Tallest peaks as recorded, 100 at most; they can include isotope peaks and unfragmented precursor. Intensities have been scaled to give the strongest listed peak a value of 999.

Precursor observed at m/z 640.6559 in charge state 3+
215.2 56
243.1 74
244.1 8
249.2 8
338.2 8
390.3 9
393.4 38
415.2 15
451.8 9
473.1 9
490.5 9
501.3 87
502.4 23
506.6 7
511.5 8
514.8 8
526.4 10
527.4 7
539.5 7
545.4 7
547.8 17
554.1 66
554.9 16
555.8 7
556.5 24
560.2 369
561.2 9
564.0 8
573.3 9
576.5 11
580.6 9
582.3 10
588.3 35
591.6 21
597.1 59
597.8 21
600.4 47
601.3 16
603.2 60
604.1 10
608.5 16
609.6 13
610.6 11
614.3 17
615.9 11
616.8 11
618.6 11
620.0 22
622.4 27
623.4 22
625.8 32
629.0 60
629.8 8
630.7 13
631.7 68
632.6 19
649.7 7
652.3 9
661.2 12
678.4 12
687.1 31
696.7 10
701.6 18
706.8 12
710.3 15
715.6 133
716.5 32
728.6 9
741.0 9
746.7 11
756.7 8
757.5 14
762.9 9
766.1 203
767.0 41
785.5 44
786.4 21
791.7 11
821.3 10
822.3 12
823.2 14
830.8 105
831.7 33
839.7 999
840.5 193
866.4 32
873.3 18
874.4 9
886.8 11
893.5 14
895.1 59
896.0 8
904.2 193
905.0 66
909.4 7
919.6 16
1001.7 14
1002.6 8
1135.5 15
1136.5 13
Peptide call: IEFTGNKETDK(cam)VYYR
Chance of being right: 90%
Elemental formula: C86H130N22O28
Monoisotopic mass: 1918.9425 Da
Error: +1.8 ppm
Explained intensity: 62%
Cleavages seen: 7 of 14
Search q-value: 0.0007
From protein: Large ribosomal subunit protein uL13 (rplM, A6QJ60)
Residues: 63-77
What each peak is: {"215.2": "a_2", "243.1": "b_2", "393.4": "y_5^2+", "501.3": "y_3 or y_7^2+", "560.2": "y_13^3+", "600.4": "y_4", "601.3": "y_4 isotope", "603.2": "y_14^3+", "687.1": "y_10^2+", "715.6": "y_11^2+", "766.1": "y_12^2+", "785.5": "y_5", "786.4": "y_5 isotope", "830.8": "y_13-18^2+ or y_13-17^2+", "839.7": "y_13^2+", "895.1": "y_14-18^2+", "904.2": "y_14^2+"}

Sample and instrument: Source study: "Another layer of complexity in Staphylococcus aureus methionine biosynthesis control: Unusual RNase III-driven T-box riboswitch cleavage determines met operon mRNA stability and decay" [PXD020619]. Material from Staphylococcus aureus subsp. aureus str. Newman was analysed. The sample: strain: Newman; material: cells; medium: chemically defined medium without methionine; treatment: methionine addition after methionine deprivation; dose: 10 mM methionine; time: 60 min after methionine addition; method: Orbitrap Elite, label-free. Digestion was done with trypsin. Fragmentation used: CID. The fragment scans are low resolution (about ±0.5 m/z).